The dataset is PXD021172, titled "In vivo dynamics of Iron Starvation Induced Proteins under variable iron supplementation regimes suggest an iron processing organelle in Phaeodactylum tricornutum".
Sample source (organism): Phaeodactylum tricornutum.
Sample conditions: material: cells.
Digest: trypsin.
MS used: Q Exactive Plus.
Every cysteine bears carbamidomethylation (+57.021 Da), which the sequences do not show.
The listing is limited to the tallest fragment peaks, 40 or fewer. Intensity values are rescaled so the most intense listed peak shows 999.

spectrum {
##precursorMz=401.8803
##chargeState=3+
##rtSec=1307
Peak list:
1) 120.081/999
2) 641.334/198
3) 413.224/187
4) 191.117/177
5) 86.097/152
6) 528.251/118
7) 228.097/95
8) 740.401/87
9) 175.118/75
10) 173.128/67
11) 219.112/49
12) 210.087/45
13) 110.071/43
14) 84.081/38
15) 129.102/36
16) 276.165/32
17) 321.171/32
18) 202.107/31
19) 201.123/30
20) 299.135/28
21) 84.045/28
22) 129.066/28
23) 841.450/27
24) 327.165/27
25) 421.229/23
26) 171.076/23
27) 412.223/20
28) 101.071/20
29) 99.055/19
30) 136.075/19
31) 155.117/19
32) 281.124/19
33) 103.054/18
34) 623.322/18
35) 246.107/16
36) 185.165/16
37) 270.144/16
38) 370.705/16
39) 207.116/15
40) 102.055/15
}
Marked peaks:
m/z 175.118: y(1) +R
m/z 276.165: y(2) +T
m/z 413.224: y(3) +H
m/z 207.116: y(3)^2
m/z 528.251: y(4) +D
m/z 641.334: y(5) +I
m/z 321.171: y(5)^2
m/z 740.401: y(6) +V
m/z 370.705: y(6)^2
m/z 841.450: y(7) +T
m/z 421.229: y(7)^2
m/z 219.112: b(2) +FA
m/z 623.322: y(5)-18
m/z 412.223: y(7)-18^2
m/z 191.117: a(2)
m/z 101.071: int AG-28
m/z 129.066: int AG
m/z 173.128: int TV-28
m/z 201.123: int TV
m/z 228.097: int GST-18
m/z 246.107: int GST
m/z 86.097: imm. L/I
m/z 110.071: imm. H
m/z 120.081: imm. F
Suggested sequence: FAGSTVIDHTR, probability 90%
PTMs: none | Chemical formula: C52H82N16O17 | Calculated monoisotopic mass: 1202.6044 Da | Matched intensity: 86% | Bond coverage: 8 of 10 | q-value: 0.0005 | Taxon: Phaeodactylum tricornutum | Residues the ladder does not order: F1-A2, G3-S4